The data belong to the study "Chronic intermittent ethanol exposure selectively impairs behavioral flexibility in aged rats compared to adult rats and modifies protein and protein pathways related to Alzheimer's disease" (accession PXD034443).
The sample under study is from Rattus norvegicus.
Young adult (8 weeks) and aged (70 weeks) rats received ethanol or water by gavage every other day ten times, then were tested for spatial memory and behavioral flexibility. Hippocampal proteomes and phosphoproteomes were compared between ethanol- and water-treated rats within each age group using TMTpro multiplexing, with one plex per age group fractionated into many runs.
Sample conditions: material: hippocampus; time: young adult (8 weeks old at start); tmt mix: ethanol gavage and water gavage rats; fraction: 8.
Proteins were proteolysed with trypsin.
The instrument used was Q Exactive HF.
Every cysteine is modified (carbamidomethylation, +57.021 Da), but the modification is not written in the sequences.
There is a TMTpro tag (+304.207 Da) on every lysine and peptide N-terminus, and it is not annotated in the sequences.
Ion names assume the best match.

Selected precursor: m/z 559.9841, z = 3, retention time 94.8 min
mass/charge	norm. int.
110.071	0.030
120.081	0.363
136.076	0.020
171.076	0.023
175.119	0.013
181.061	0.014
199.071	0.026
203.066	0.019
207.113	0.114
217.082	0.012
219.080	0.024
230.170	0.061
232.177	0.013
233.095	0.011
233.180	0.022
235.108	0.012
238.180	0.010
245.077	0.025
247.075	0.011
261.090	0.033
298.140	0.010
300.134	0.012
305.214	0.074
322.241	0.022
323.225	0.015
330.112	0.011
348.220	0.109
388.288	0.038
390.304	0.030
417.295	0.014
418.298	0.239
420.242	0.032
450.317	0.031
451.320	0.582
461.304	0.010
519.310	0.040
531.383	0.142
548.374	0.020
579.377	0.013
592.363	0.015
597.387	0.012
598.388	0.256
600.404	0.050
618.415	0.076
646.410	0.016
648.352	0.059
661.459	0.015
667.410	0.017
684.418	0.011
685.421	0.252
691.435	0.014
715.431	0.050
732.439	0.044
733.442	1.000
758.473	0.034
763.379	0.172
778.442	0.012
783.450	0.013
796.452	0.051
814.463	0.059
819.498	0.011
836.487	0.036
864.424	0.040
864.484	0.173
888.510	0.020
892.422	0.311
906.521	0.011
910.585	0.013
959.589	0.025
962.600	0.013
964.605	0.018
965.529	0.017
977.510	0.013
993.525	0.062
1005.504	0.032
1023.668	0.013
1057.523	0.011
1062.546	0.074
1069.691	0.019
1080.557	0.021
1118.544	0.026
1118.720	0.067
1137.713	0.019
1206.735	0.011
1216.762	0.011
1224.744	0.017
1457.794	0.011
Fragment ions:
y1 451.320
y2 598.388
y3 685.421
y4 814.463
b1 418.298
b2 531.383
b3 618.415
b4 733.442
b5 864.484
b6 993.525
b7 1080.557
y3-H2O 667.410
y4-H2O 796.452
b3-H2O 600.404
b4-H2O 715.431
b7-H2O 1062.546
a1 390.304
a5 836.487
a6 965.529
int ES-H2O 199.071
int SD 203.066
int SF-CO 207.113
int ES 217.082
int DM-CO 219.080
int ME-CO 233.095
int SF 235.108
int DM 247.075
int ME 261.090
imm. F 120.081
whole tag 305.214
Peptide: LLSDMESFK
Probability correct: 99%
Chemical formula: C63[13C]14H126N12[15N]4O22S; Calculated mass: 1676.9304 Da; Cleavages seen: 8 of 8; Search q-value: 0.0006; Neutral mass: 1676.930 Da; Order taken from the database: none